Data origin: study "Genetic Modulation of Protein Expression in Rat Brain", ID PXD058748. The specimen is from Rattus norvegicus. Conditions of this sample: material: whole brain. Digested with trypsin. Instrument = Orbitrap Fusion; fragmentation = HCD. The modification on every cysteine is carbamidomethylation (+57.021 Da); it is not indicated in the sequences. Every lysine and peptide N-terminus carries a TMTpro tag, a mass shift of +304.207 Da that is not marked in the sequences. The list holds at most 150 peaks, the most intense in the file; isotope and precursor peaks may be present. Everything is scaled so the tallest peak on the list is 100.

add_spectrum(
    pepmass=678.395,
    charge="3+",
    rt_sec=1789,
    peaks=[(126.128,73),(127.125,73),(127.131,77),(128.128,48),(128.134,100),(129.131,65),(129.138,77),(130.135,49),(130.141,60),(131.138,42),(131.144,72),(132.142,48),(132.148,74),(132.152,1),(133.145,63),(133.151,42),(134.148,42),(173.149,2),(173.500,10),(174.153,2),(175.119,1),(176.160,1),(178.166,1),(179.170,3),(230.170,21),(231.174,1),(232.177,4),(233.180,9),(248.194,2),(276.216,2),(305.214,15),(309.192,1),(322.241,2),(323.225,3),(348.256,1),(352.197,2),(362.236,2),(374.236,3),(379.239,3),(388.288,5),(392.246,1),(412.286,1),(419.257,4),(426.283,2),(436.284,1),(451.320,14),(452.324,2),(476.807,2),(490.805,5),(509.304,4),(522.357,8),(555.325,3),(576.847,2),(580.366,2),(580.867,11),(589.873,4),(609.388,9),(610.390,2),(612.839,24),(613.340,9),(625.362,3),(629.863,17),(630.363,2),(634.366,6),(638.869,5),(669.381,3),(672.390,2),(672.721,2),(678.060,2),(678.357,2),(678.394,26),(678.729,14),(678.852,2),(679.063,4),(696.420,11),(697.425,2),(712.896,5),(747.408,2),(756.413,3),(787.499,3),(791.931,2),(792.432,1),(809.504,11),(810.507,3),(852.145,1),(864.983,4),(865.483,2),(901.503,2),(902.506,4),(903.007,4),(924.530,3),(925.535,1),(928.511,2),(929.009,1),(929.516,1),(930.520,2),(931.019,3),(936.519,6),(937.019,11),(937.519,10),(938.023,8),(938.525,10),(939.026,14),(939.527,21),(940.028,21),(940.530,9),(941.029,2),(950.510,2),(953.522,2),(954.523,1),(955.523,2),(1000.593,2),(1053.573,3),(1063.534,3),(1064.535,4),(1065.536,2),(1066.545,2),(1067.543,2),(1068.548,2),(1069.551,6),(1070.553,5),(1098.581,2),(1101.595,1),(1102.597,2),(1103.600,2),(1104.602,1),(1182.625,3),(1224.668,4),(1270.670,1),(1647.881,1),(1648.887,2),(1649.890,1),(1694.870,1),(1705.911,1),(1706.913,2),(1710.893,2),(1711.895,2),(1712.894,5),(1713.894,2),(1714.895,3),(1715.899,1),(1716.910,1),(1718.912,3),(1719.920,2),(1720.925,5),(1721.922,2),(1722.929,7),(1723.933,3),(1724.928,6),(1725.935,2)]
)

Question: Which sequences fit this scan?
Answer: NKEEDLSSAK - almost certain, 99%

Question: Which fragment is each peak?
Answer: reporter ion 126.128; reporter ion 127.125; reporter ion 127.131; reporter ion 128.128; reporter ion 128.134; reporter ion 129.131; reporter ion 129.138; reporter ion 130.135; reporter ion 130.141; reporter ion 131.138; reporter ion 131.144; reporter ion 132.142; reporter ion 132.148; reporter ion 132.152; reporter ion 133.145; reporter ion 133.151; reporter ion 134.148; tag ion 305.214; b1 419.257; b2++ 426.283; y1 451.320; y1 isotope 452.324; b3++ 490.805; y2 522.357; b4++ 555.325; y3 609.388; y3 isotope 610.390; b5++ 612.839; b5++ isotope 613.340; b6++ 669.381; parent-H2O+++ 672.390; parent-H2O+++ isotope 672.721; parent+++ 678.394; parent+++ isotope 678.729; parent+++ 2nd isotope 679.063; y4 696.420; y4 isotope 697.425; b7++ 712.896; b8-H2O++ 747.408; b8++ 756.413; b9++ 791.931; b9++ isotope 792.432; y5 809.504; y5 isotope 810.507; y6 924.530; y6 isotope 925.535; y7 1053.573; y8 1182.625; b5 1224.668

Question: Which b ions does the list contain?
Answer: b1, b2, b3, b4, b5, b6, b7, b8 and b9.

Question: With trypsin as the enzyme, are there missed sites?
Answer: 1, on the C-terminal side of K2.